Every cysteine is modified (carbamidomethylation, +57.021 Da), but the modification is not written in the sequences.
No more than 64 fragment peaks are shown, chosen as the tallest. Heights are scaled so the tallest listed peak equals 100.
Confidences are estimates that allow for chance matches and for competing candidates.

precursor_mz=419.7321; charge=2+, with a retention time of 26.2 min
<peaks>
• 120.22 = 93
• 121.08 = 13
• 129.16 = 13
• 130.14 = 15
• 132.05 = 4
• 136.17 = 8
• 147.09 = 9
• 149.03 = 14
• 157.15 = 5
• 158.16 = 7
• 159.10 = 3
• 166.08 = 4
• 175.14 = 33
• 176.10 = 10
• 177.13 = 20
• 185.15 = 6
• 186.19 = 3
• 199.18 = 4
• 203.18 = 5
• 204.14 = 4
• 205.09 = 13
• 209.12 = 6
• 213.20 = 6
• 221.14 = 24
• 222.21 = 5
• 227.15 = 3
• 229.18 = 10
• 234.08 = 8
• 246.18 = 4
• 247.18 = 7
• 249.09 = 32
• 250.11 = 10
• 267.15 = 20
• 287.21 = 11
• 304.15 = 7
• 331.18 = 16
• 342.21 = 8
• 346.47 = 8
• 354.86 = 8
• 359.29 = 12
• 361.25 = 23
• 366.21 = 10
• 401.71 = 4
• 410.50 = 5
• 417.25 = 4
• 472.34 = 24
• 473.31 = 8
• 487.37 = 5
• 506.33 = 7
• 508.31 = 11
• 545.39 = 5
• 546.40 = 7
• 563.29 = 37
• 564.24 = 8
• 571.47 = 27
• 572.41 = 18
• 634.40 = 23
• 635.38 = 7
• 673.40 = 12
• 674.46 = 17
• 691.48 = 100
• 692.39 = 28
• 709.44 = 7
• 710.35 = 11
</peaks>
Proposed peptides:
* FGFRPSK [0.99]
Share of listed intensity explained: 30%
Cleavages seen: 6 of 6
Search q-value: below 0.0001
Protein match: Glutamine-dependent NAD(+) synthetase (nadE, I7GDU2)
Residues: 578-584
Neutral mass: 837.450 Da
Stretches of unproven order: none
Peak labels:
m/z 129.16: y1-H2O
m/z 130.14: y1-NH3
m/z 147.09: y1
m/z 177.13: a2
m/z 205.09: b2
m/z 234.08: y2
m/z 331.18: y3
m/z 487.37: y4
m/z 508.31: b4
m/z 634.40: y5
m/z 635.38: y5 iso1
m/z 673.40: y6-H2O
m/z 674.46: b6-H2O or y6-NH3
m/z 691.48: y6

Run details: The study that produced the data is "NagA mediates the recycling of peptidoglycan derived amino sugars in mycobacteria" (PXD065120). The sample originates from Mycolicibacterium smegmatis. The sample: material: whole cells; medium: Middlebrook 7H9; time: mid-exponential phase (OD600 0.8); genotype: wild type. The digestion used trypsin. MS used: Orbitrap Fusion. Fragment tolerance: 0.5 m/z.